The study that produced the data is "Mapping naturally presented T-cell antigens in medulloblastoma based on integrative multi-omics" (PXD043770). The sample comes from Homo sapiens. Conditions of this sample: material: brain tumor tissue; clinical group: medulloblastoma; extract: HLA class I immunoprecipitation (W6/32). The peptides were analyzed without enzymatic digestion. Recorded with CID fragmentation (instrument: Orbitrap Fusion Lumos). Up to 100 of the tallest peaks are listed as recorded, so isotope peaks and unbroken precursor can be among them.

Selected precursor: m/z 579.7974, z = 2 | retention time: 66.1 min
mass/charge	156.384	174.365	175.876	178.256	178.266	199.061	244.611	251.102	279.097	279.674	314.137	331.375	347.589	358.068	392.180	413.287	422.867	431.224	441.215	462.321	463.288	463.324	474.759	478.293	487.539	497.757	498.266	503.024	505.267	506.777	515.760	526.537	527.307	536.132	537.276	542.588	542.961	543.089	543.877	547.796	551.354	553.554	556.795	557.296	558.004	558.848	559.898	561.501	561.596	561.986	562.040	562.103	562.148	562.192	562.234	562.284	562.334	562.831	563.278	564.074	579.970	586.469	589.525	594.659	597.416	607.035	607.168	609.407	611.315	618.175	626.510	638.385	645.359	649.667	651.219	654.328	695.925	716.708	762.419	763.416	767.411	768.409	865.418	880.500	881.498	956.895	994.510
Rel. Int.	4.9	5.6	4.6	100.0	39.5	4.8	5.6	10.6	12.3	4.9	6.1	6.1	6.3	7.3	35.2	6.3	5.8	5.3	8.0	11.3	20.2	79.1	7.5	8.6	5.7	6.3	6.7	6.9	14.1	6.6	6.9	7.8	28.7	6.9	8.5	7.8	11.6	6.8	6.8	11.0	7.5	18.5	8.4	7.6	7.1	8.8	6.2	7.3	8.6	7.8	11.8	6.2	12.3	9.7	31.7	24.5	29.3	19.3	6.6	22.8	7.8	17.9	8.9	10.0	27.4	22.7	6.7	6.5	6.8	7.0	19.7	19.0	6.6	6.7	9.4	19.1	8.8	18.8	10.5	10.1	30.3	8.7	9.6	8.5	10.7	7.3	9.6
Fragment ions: y3 +M(ox)KF at 441.215, y5 +NV at 654.328, y6 +L at 767.411, y7 +I at 880.500, b2 +DY at 279.097, b3 +I at 392.180, b4 +L at 505.267, b7 +NVM(ox) at 865.418, a2 at 251.102, precursor-CH4SO^2+ at 547.796, y6 M+1 at 768.409
Candidates, best first:
1. DYILNVM(ox)KF (90%)
Error: +1.0 ppm
Share of listed intensity explained: 15%
Organism: Homo sapiens
Residues the ladder does not order: D1-Y2, N5-V6, K8-F9